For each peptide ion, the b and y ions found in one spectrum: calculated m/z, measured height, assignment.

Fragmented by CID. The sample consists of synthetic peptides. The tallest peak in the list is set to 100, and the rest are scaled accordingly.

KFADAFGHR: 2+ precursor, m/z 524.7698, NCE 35
516.268 -> 100 <y4>
920.437 -> 76 <y8>
773.369 -> 69 <y7>
587.305 -> 54 <y5>
460.722 -> 42 <y8++>
702.332 -> 38 <y6>
462.235 -> 33 <b4>
369.184 -> 17 <b7++>
369.199 -> 17 <y3>
874.421 -> 14 <b8>
175.119 -> 13 <y1>
680.340 -> 8 <b6>
276.171 -> 7 <b2>
387.188 -> 6 <y7++>
312.178 -> 5 <y2>
351.670 -> 5 <y6++>
347.208 -> 5 <b3>
437.714 -> 4 <b8++>
533.272 -> 4 <b5>
737.362 -> 3 <b7>
294.156 -> 2 <y5++>
267.140 -> 1 <b5++>

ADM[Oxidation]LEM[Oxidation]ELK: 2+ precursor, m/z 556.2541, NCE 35
463.222 -> 100 <y7++>
665.317 -> 73 <y5>
778.401 -> 64 <y6>
965.395 -> 43 <b8>
536.275 -> 38 <y4>
334.107 -> 27 <b3>
520.736 -> 24 <y8++>
925.437 -> 15 <y7>
260.197 -> 14 <y2>
852.311 -> 14 <b7>
389.239 -> 12 <y3>
447.191 -> 12 <b4>
576.233 -> 12 <b5>
723.269 -> 8 <b6>
187.071 -> 2 <b2>
1040.464 -> 1 <y8>
268.641 -> 1 <y4++>

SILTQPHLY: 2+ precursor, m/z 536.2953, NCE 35
871.467 -> 100 <y7>
436.237 -> 78 <y7++>
758.383 -> 60 <y6>
529.277 -> 50 <y4>
201.123 -> 35 <b2>
314.207 -> 25 <b3>
657.336 -> 24 <y5>
415.255 -> 20 <b4>
543.314 -> 14 <b5>
432.224 -> 5 <y3>
445.758 -> 4 <b8++>
890.509 -> 4 <b8>
640.366 -> 4 <b6>
182.081 -> 3 <y1>
379.695 -> 2 <y6++>
492.779 -> 2 <y8++>
295.165 -> 2 <y2>
777.425 -> 1 <b7>
329.171 -> 1 <y5++>
389.216 -> 1 <b7++>
265.142 -> 1 <y4++>
984.551 -> 1 <y8>

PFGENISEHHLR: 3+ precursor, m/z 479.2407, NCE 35
669.831 -> 100 <y11++>
596.297 -> 98 <y10++>
425.262 -> 13 <y3>
503.265 -> 12 <y8++>
778.395 -> 12 <y6>
562.321 -> 11 <y4>
245.128 -> 10 <b2>
281.664 -> 9 <y4++>
389.701 -> 8 <y6++>
288.203 -> 5 <y2>
691.363 -> 5 <y5>
545.235 -> 5 <b5>
506.230 -> 4 <b9++>
658.320 -> 3 <b6>
574.760 -> 3 <b10++>
431.193 -> 3 <b4>
567.786 -> 3 <y9++>
631.302 -> 3 <b11++>
175.119 -> 3 <y1>
446.243 -> 2 <y7++>
874.394 -> 2 <b8>
302.150 -> 2 <b3>
213.135 -> 1 <y3++>
891.480 -> 1 <y7>
1011.453 -> 1 <b9>
745.352 -> 1 <b7>
346.185 -> 1 <y5++>
1005.522 -> 1 <y8>
1148.512 -> 1 <b10>
1134.565 -> 1 <y9>

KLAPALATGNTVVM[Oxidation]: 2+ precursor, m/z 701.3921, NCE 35
1137.663 -> 100 <b12>
1236.731 -> 86 <b13>
618.869 -> 79 <b13++>
1089.561 -> 73 <y11>
665.434 -> 70 <b7>
594.397 -> 57 <b6>
737.350 -> 53 <y7>
808.387 -> 51 <y8>
313.223 -> 49 <b3>
636.302 -> 42 <y6>
265.122 -> 41 <y2>
569.335 -> 33 <b12++>
766.482 -> 29 <b8>
1160.598 -> 17 <y12>
921.471 -> 16 <y9>
937.547 -> 15 <b10>
1038.594 -> 15 <b11>
823.504 -> 12 <b9>
481.313 -> 11 <b5>
465.238 -> 8 <y4>
992.508 -> 7 <y10>
410.276 -> 6 <b4>
579.281 -> 6 <y5>
242.186 -> 6 <b2>
364.190 -> 5 <y3>
469.277 -> 3 <b10++>
1273.682 -> 3 <y13>
412.255 -> 2 <b9++>
333.221 -> 1 <b7++>

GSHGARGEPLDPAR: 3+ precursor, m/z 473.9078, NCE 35
539.257 -> 100 <b11++>
343.209 -> 75 <y3>
569.802 -> 61 <y11++>
376.675 -> 21 <b8++>
668.373 -> 16 <y6>
458.236 -> 15 <y4>
334.690 -> 10 <y6++>
752.343 -> 9 <b8>
246.156 -> 9 <y2>
638.331 -> 8 <y12++>
541.291 -> 6 <y10++>
175.119 -> 5 <y1>
282.120 -> 5 <b3>
797.415 -> 4 <y7>
425.202 -> 3 <b9++>
571.320 -> 3 <y5>
623.301 -> 3 <b7>
623.302 -> 3 <b13++>
481.744 -> 2 <b10++>
283.643 -> 2 <b6++>
339.141 -> 1 <b4>
587.784 -> 1 <b12++>
410.178 -> 1 <b5>
505.773 -> 1 <y9++>
427.722 -> 1 <y8++>
312.154 -> 1 <b7++>
854.437 -> 1 <y8>
566.279 -> 1 <b6>
1077.507 -> 1 <b11>
172.108 -> 1 <y3++>
962.480 -> 1 <b10>
145.061 -> 1 <b2>
229.622 -> 1 <y4++>
286.164 -> 1 <y5++>
399.211 -> 1 <y7++>
849.396 -> 1 <b9>
170.074 -> 1 <b4++>

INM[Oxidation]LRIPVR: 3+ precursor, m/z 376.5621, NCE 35
507.797 -> 100 <y8++>
450.776 -> 26 <y7++>
371.240 -> 14 <y3>
322.681 -> 4 <b5++>
320.716 -> 3 <y5++>
228.134 -> 3 <b2>
484.324 -> 2 <y4>
186.124 -> 2 <y3++>
644.355 -> 1 <b5>
175.119 -> 1 <y1>
274.187 -> 1 <y2>
477.284 -> 1 <b8++>
757.439 -> 1 <b6>
377.258 -> 1 <y6++>
427.749 -> 1 <b7++>
242.666 -> 1 <y4++>
488.254 -> 1 <b4>
379.223 -> 1 <b6++>

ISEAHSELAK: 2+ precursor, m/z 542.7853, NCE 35
486.243 -> 100 <y9++>
684.367 -> 37 <y6>
755.405 -> 34 <y7>
434.214 -> 31 <b8++>
884.447 -> 24 <y8>
442.727 -> 23 <y8++>
938.458 -> 16 <b9>
971.479 -> 15 <y9>
378.206 -> 10 <y7++>
547.309 -> 9 <y5>
867.421 -> 8 <b8>
331.234 -> 8 <y3>
754.337 -> 8 <b7>
342.687 -> 6 <y6++>
201.123 -> 6 <b2>
401.203 -> 5 <b4>
460.277 -> 5 <y4>
330.166 -> 5 <b3>
218.150 -> 5 <y2>
625.294 -> 2 <b6>
313.151 -> 1 <b6++>
538.262 -> 1 <b5>
469.733 -> 1 <b9++>
269.635 -> 1 <b5++>
274.158 -> 1 <y5++>

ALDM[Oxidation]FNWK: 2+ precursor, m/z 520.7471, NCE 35
856.366 -> 100 <y6>
428.687 -> 32 <y6++>
594.259 -> 22 <b5>
594.303 -> 22 <y4>
485.229 -> 22 <y7++>
447.191 -> 18 <b4>
447.235 -> 18 <y3>
333.192 -> 14 <y2>
185.128 -> 14 <b2>
741.339 -> 13 <y5>
708.302 -> 8 <b6>
894.381 -> 7 <b7>
300.155 -> 6 <b3>
969.450 -> 1 <y7>
371.173 -> 1 <y5++>
147.113 -> 1 <y1>

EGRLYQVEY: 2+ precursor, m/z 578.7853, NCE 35
488.248 -> 100 <b8++>
846.447 -> 53 <b7>
975.489 -> 33 <b8>
747.378 -> 23 <b6>
182.081 -> 13 <y1>
423.727 -> 13 <b7++>
311.124 -> 13 <y2>
410.192 -> 13 <y3>
619.320 -> 10 <b5>
538.251 -> 7 <y4>
456.257 -> 6 <b4>
701.314 -> 2 <y5>
343.172 -> 2 <b3>
374.193 -> 2 <b6++>
814.398 -> 1 <y6>
514.264 -> 1 <y8++>
310.164 -> 1 <b5++>
970.499 -> 1 <y7>
485.753 -> 1 <y7++>
1027.521 -> 1 <y8>
187.071 -> 1 <b2>

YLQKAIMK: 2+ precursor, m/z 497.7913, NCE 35
718.428 -> 100 <y6>
590.369 -> 36 <y5>
416.260 -> 30 <y7++>
848.470 -> 26 <b7>
717.429 -> 19 <b6>
462.274 -> 19 <y4>
277.155 -> 19 <b2>
278.153 -> 16 <y2>
831.512 -> 10 <y7>
405.213 -> 8 <b3>
359.718 -> 7 <y6++>
391.237 -> 6 <y3>
604.345 -> 6 <b5>
147.113 -> 4 <y1>
533.308 -> 3 <b4>
267.158 -> 1 <b4++>